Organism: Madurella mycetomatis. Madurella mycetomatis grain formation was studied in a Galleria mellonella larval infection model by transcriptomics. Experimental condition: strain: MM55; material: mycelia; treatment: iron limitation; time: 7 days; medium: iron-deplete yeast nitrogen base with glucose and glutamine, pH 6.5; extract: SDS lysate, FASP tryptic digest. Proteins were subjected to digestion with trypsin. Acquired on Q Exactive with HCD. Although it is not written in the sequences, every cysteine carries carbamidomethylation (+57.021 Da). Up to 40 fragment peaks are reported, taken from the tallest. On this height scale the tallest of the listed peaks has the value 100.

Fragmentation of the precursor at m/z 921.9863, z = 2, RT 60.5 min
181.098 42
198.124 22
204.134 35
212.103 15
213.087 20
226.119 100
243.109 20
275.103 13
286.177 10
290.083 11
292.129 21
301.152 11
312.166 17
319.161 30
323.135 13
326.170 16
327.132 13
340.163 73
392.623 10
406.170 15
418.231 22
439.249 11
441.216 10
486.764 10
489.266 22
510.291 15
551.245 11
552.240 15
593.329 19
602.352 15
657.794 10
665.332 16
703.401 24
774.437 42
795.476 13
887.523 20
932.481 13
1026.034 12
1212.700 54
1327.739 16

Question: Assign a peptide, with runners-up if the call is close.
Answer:
1. YQPQNPDIIATLAVDGK - very strong

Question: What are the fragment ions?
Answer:
204.134	y2 +GK
319.161	y3 +D
418.231	y4 +V
489.266	y5 +A
602.352	y6 +L
703.401	y7 +T
774.437	y8 +A
887.523	y9 +I
1212.700	y12 +PDI
292.129	b2 +YQ
301.152	y3-H2O
275.103	b2-NH3
286.177	internal IAT
326.170	internal PDI
327.132	internal NPD
340.163	internal PQN
510.291	internal PDIIA
552.240	internal PQNPD

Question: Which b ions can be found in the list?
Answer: b2.